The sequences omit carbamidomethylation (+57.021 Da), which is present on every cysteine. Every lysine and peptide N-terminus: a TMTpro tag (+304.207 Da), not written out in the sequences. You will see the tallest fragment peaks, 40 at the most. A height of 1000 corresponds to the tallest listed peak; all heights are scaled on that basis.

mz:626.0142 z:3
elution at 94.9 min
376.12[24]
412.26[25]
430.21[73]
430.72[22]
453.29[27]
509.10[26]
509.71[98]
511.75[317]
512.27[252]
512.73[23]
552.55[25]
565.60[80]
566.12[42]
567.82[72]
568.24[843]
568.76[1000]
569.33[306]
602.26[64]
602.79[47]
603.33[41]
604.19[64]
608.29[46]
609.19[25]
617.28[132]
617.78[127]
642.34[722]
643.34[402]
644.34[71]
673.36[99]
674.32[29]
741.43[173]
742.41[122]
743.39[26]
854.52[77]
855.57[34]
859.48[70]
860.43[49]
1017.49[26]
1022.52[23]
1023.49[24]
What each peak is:
- 642.34: y6+
- 741.43: y7+
- 854.52: y8+
- 1017.49: y9+
- 509.71: y9++
- 602.26: y10++
- 673.36: b4+
- 859.48: b5+
- 1022.52: b6+
- 511.75: b6++
- 568.76: b7++
- 617.78: b8++
- 412.26: y4-H2O+
- 643.34: y6+ isotope
- 674.32: b4+ isotope
- 855.57: y8+ isotope
- 860.43: b5+ isotope
Best hit: GDPVWYLVPDGVVR, 90%
Modifications: only the fixed ones
Formula: C82[13C]7H135N19[15N]2O23
Explained intensity: 58%
From protein: Probable nicotinate-nucleotide adenylyltransferase (nadD, A0ABY3X160)
Organism: Streptomyces formicae
Stretches of unproven order: G1-V4, P9-R14

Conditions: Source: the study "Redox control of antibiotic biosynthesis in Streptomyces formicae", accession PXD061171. Source organism: Streptomyces formicae. The sample: material: whole-cell biomass; medium: SFM agar; time: 5 days growth. Protease used: trypsin. Run on Orbitrap Eclipse, fragmented with CID. The fragment scans are low resolution (about ±0.5 m/z).